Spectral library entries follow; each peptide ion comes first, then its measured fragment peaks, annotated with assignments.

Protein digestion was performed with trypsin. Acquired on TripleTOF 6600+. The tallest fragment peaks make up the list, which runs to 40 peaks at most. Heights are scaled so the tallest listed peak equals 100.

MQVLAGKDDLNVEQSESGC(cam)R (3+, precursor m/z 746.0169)
[129.099, 29]
[147.105, 14]
[173.126, 29]
[186.127, 14]
[189.085, 14]
[201.123, 43]
[243.077, 14] b2-17
[244.156, 14]
[260.106, 100] b2
[359.177, 45] b3
[398.207, 29]
[479.209, 21] y4
[488.278, 18]
[506.290, 29]
[507.300, 21]
[593.288, 17]
[695.284, 71] y6
[696.264, 21]
[714.314, 21]
[723.397, 37]
[723.882, 29]
[802.440, 36]
[823.333, 71] y7
[877.408, 21]
[883.965, 21]
[934.484, 21]
[939.439, 43] y17(2+)
[952.377, 65] y8
[1044.968, 15]
[1051.466, 21] y9
[1071.546, 36] b10
[1086.582, 21]
[1185.573, 29] b11
[1199.683, 29]
[1285.668, 21]
[1445.767, 21]
[1693.734, 30] y15
[1764.787, 29] y16
[1964.020, 100]
[1976.931, 43] y18
Estimated probability: 99%

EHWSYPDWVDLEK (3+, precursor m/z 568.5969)
[117.063, 17]
[120.082, 42]
[129.102, 25] y1-18
[136.074, 42] Y immonium
[159.102, 17]
[170.059, 17]
[185.166, 17]
[213.083, 25]
[246.130, 25]
[247.117, 17]
[261.120, 17]
[276.155, 17] y2
[286.152, 17]
[322.186, 17]
[386.692, 17] y6-17(2+)
[393.174, 17]
[400.257, 17]
[453.199, 17]
[465.725, 17]
[498.266, 25]
[501.250, 34] y8(2+)
[504.268, 42] y4
[519.275, 25]
[562.639, 33]
[603.332, 58] y5
[632.359, 25]
[637.336, 17]
[685.274, 25] b5-18
[715.456, 25]
[745.442, 25]
[758.905, 58]
[779.420, 100]
[789.406, 25] y6
[841.409, 28]
[878.495, 33]
[904.449, 33] y7
[915.358, 42] b7
[962.496, 25]
[1001.500, 25] y8
[1073.426, 25]
Estimated probability: 99%

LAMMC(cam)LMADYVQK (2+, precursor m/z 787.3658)
[104.051, 16] M immonium
[120.080, 21]
[129.102, 21] y1-18
[147.112, 10] y1
[157.132, 16] a2
[185.129, 47] b2
[186.127, 10]
[215.140, 10]
[219.114, 10]
[227.181, 21]
[271.149, 16]
[275.177, 10]
[301.137, 10]
[316.162, 31]
[359.239, 10]
[374.235, 16] y3
[405.165, 10]
[423.122, 26]
[476.205, 18]
[498.270, 13]
[511.254, 16]
[530.278, 13]
[537.311, 21] y4
[564.282, 16]
[589.276, 21]
[591.231, 10]
[593.282, 10]
[652.323, 31] y5
[667.356, 10]
[723.366, 67] y6
[724.388, 16]
[813.418, 16]
[851.374, 16] b7
[854.401, 26] y7
[967.502, 52] y8
[1045.581, 21]
[1127.525, 100] y9
[1258.547, 36] y10
[1389.601, 41] y11
[1729.969, 21]
Estimated probability: 99%